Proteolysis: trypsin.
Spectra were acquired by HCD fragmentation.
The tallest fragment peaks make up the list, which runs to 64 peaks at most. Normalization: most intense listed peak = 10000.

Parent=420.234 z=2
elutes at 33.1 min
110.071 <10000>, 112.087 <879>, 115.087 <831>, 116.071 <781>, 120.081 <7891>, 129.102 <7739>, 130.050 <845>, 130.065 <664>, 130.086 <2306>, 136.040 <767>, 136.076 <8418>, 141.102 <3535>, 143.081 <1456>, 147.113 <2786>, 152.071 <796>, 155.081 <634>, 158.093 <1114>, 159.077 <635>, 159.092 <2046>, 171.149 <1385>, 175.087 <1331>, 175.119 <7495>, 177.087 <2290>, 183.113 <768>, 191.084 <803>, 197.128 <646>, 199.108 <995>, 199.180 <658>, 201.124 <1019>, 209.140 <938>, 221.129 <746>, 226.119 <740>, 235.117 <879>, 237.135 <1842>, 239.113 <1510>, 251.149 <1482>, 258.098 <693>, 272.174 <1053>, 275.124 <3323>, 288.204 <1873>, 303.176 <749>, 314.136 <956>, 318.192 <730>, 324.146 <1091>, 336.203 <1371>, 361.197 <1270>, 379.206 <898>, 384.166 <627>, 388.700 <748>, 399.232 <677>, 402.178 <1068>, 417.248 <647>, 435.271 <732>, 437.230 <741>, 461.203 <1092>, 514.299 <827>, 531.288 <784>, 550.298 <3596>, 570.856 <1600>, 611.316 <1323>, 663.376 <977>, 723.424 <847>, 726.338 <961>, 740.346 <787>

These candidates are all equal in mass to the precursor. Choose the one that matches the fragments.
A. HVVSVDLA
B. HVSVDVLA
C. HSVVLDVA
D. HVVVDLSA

Option D, HVVVDLSA. Ion types: b and y; matched: 2 for A, 1 for B, 0 for C and 6 for D.

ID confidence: good
Peaks accounted for: 177.087 -> y2, 237.135 -> b2, 336.203 -> b3, 435.271 -> b4, 550.298 -> b5, 663.376 -> b6, 159.077 -> y2-H2O, 318.192 -> b3-H2O, 209.140 -> a2, 110.071 -> immonium H